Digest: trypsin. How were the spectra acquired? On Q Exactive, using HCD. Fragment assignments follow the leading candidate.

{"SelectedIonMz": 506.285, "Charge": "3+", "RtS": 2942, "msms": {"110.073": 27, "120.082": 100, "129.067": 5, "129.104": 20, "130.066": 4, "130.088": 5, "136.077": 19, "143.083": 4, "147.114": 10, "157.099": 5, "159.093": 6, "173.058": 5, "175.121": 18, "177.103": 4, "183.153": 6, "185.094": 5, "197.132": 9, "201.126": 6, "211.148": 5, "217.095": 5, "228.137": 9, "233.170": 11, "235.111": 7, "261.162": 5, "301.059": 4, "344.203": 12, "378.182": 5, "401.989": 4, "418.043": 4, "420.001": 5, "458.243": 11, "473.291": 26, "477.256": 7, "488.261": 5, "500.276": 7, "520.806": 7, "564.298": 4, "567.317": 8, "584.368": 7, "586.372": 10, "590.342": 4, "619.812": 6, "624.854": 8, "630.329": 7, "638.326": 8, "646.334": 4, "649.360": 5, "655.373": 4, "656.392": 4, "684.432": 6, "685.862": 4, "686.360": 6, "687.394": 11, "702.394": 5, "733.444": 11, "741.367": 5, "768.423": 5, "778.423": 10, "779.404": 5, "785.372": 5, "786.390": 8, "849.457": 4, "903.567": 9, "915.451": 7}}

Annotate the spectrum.
y1 +K: 147.114
y3 +C[Carbamidomethyl]A: 378.182
y4 +V: 477.256
y5 +L: 590.342
y6 +P: 687.394
y6²⁺: 344.203
b2 +AG: 129.067
b6: 630.329
b10²⁺: 520.806
b13²⁺ +VC[Carbamidomethyl]A: 685.862
y1-H2O: 129.104
y1-NH3: 130.088
y2-NH3: 201.126
parent-H2O³⁺: 500.276
immonium F: 120.082
b13²⁺ 13C: 686.360

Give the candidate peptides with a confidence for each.
1. AGKPFELSPLVC[Carbamidomethyl]AK: almost certain

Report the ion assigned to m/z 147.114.
At m/z 147.114: y1, corresponding to the last residue (K), charge 1+.

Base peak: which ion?
That peak, m/z 120.082, is immonium F: the immonium ion of phenylalanine.

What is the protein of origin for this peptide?
Zinc finger C3HC-type protein 1 (ZC3HC1, Q86WB0), residues 91 to 104.

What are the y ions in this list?
y1, y3, y4, y5 and y6.